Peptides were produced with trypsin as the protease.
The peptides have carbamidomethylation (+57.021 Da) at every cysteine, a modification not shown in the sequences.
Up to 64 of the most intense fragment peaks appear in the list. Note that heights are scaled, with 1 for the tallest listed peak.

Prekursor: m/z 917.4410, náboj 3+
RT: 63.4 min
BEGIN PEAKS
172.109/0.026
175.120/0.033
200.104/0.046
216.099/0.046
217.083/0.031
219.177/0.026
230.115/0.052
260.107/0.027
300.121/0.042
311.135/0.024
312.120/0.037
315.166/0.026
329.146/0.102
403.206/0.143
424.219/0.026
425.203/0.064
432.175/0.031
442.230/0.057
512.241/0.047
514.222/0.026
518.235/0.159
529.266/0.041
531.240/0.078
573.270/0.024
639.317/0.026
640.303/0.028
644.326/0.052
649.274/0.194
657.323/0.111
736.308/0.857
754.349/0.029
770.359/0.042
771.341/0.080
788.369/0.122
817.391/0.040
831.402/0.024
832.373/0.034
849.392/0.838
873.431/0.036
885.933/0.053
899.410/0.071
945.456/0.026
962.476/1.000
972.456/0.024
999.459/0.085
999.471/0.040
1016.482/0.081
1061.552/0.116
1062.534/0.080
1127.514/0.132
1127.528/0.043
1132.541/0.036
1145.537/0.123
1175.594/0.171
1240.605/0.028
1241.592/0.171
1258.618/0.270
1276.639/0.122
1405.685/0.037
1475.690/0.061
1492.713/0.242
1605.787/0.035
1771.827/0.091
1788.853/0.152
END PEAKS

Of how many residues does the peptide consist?
24 residues in total.

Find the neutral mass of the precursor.
First m/z − 1.00728, then × 3: 2749.301 Da.

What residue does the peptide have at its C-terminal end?
R (arginine).

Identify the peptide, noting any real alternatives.
QAELSQMQTQISETNVILSMDNNR
Posterior probability: 0.99

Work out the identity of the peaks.
a2 at 172.109, y1 at 175.120, b2 at 200.104, int SQ at 216.099, int SE at 217.083, int QT at 230.115, int QM at 260.107, b3-H2O at 311.135, b3-NH3 at 312.120, int TNV at 315.166, b3 at 329.146, y3 at 403.206, b4-H2O at 424.219, y7 2+ at 425.203, int SETN at 432.175, b4 at 442.230, b5-NH3 at 512.241, y4 at 518.235, b5 at 529.266, b6-H2O at 639.317, b6-NH3 at 640.303, y5 at 649.274, b6 at 657.323, y6 at 736.308, b7-H2O at 770.359, b7-NH3 at 771.341, b7 at 788.369, y7-NH3 at 832.373, y7 at 849.392, b8-NH3 at 899.410, y8-NH3 at 945.456, y8 at 962.476, b9-H2O at 999.459, y9 at 1061.552, b10-H2O at 1127.514, b10 at 1145.537, y10 at 1175.594, b11-H2O at 1240.605, b11-NH3 at 1241.592, b11 at 1258.618, y11 at 1276.639, y12 at 1405.685, y13-NH3 at 1475.690, y13 at 1492.713, y14 at 1605.787, b16-NH3 at 1771.827, b16 at 1788.853